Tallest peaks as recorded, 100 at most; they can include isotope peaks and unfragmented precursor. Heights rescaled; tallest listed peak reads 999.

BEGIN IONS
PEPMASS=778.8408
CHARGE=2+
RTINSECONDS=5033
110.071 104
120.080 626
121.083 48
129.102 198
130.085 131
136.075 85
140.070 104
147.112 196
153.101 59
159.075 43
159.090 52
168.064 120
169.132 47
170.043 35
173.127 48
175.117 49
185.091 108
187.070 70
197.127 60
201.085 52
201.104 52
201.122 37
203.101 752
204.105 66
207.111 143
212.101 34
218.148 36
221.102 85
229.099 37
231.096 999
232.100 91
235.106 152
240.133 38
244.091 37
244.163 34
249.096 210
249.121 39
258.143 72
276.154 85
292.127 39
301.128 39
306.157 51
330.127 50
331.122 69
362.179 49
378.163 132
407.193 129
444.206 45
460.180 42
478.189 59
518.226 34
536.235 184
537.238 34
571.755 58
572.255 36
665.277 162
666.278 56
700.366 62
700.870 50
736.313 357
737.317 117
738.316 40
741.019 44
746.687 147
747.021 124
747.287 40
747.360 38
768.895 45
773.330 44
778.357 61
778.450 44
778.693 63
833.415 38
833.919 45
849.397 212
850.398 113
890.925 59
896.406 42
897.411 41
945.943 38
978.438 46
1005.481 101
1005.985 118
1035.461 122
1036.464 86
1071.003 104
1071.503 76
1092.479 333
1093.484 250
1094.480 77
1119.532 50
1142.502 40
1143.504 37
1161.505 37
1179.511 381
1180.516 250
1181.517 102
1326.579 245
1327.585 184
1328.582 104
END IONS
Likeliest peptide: TEFSGGEIAEEMEK - confident
Mods: none | Chemical formula: C65H101N15O27S | Calculated monoisotopic mass: 1555.6712 Da | Explained intensity: 69% | Backbone bonds with an ion: 12 of 13 | Protein match: ArfGAP with SH3 domain, ankyrin repeat and PH domain 2b (asap2b, A0A671VZ50) | Residues: 176-189 | Protein's organism: Sparus aurata | Order not fixed by the main ion series: T1-E2
Labelled peaks: imm F at 120.080 | imm F iso1 at 121.083 | y1-H2O+ at 129.102 | y1-NH3+ at 130.085 | y1+ at 147.112 | int. GE-CO at 159.075 | int. GE at 187.070 | int. AE at 201.085 | a2+ at 203.101 | a2+ iso1 at 204.105 | int. FS-CO at 207.111 | b2+ at 231.096 | b2+ iso1 at 232.100 | int. FS at 235.106 | int. GGE at 244.091 | y2-H2O+ at 258.143 | y2+ at 276.154 | int. FSG at 292.127 | int. AEE at 330.127 | int. SGGE at 331.122 | b3+ at 378.163 | y3+ at 407.193 | y4-H2O+ at 518.226 | y4+ at 536.235 | y4+ iso1 at 537.238 | y5+ at 665.277 | y5+ iso1 at 666.278 | y6+ at 736.313 | y6+ iso1 at 737.317 | y6+ iso2 at 738.316 | y7+ at 849.397 | y7+ iso1 at 850.398 | y8+ at 978.438 | y9+ at 1035.461 | y9+ iso1 at 1036.464 | y10+ at 1092.479 | y10+ iso1 at 1093.484 | y10+ iso2 at 1094.480 | y11-H2O+ at 1161.505 | y11+ at 1179.511 | y11+ iso1 at 1180.516 | y11+ iso2 at 1181.517 | y12+ at 1326.579 | y12+ iso1 at 1327.585 | y12+ iso2 at 1328.582

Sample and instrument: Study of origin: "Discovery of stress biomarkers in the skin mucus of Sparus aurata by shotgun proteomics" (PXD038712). The biological source of the sample is Sparus aurata. Sample details: material: skin mucus; treatment: hypoxia. Proteins were subjected to digestion with trypsin. Analysis was carried out on Q Exactive.